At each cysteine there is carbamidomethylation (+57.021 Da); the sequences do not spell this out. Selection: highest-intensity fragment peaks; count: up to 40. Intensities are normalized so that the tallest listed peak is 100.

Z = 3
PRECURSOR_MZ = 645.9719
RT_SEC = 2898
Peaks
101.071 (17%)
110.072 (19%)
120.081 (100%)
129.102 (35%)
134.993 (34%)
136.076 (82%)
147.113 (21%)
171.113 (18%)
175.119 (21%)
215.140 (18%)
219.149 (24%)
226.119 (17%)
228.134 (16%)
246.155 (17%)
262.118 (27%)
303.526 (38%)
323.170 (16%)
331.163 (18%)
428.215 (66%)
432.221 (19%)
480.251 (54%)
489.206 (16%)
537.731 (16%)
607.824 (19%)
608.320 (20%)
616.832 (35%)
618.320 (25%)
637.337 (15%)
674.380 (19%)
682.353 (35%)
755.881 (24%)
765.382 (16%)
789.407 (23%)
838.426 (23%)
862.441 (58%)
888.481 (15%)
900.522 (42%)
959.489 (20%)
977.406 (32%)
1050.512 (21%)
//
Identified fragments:
175.119 → y1 +R
246.155 → y2 +A
432.221 → y4 +GE
618.320 → y6 +SV
765.382 → y7 +F
862.441 → y8 +P
959.489 → y9 +P
480.251 → y9^2
977.406 → b7
489.206 → b7^2
537.731 → b8^2 +P
262.118 → internal-NF
110.072 → Imm-H
120.081 → Imm-F
136.076 → Imm-Y
Peptide: FMHHYNFPPFSVGEAR - good
Modifications: none
Calculated monoisotopic mass: 1934.8886 Da
Bond coverage: 7 of 15
Observed mass: 1934.894 Da
Residues the ladder does not order: F1-F7, S11-V12, G13-E14

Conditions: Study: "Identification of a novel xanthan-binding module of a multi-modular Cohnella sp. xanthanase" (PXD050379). Source species: Cohnella sp. Cleavage enzyme: trypsin. Fragmentation: HCD; instrument: Q Exactive HF.